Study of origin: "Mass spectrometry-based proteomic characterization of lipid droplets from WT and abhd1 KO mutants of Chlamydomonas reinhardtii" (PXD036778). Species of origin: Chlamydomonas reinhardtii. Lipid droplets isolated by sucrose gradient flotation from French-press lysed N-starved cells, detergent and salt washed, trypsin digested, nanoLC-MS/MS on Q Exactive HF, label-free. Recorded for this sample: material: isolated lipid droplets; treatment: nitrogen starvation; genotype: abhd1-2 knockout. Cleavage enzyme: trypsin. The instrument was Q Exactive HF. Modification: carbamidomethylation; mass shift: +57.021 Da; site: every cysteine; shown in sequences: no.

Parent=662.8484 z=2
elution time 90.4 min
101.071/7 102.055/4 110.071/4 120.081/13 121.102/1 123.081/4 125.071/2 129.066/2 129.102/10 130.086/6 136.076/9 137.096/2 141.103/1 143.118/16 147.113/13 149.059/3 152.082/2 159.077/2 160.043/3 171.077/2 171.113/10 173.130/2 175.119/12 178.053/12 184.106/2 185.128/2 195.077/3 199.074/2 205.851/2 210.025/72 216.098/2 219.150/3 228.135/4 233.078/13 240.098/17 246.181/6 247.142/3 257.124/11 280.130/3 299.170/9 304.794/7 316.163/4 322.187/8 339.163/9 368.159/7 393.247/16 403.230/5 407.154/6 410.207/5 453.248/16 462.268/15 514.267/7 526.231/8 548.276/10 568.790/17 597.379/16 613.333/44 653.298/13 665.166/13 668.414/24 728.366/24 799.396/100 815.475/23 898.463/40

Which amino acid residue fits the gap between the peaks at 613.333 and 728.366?
Between the peaks lies a gap of 115.033, matching aspartate (D), for which the residue mass is 115.027.

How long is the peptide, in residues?
Residue count: 12.

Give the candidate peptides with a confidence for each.
GIQQVADGYFVK, confident

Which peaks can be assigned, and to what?
imm Q 101.071 | imm F 120.081 | y1-H2O 129.102 | y1-NH3 130.086 | imm Y 136.076 | a2 143.118 | y1 147.113 | b2 171.113 | internal FV-CO 219.150 | internal QV 228.135 | y2 246.181 | internal FV 247.142 | internal QQ 257.124 | b3 299.170 | internal GYF 368.159 | y3 393.247 | internal ADGY 407.154 | b4-NH3 410.207 | y10-H2O 2+ 568.790 | y5 613.333 | y6 728.366 | y7 799.396 | y8 898.463